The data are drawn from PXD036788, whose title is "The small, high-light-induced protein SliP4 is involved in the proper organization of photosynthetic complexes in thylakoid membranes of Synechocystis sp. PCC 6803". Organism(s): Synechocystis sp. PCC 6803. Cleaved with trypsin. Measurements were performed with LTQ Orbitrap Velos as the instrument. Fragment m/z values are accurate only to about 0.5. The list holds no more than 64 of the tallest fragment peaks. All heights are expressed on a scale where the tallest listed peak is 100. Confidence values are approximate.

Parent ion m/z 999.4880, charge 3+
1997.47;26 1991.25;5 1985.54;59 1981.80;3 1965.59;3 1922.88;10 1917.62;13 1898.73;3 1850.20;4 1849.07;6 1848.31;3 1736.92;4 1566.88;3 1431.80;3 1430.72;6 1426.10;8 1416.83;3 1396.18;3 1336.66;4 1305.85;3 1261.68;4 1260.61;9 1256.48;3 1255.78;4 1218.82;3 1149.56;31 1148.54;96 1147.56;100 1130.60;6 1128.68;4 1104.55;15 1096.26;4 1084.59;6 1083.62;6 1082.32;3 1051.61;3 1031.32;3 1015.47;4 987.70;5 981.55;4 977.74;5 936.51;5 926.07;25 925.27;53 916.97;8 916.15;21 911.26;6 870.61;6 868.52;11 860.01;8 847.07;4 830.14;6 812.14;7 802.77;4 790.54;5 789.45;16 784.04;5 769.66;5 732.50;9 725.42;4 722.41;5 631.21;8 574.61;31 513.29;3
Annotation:
- y11^2, 574.61
- y12^2, 631.21
- y7, 732.50
- b14^2, 784.04
- y8, 789.45
- y8+i, 790.54
- b16-H2O^2, 860.01
- b17^2, 925.27
- y9, 936.51
- b10, 1015.47
- b20^2, 1104.55
- y11-NH3, 1130.60
- y11, 1147.56
- b12, 1256.48
- y12, 1260.61
- y12+i, 1261.68
- b27-H2O^2, 1416.83
- y14, 1430.72
- y14+i, 1431.80
- b16, 1736.92
Suggested sequence: GN(deam)DQEAKDGVLQFYGLLPNFGPGAM(ox)NVK 55%; GNDQ(deam)EAKDGVLQFYGLLPNFGPGAM(ox)NVK 20%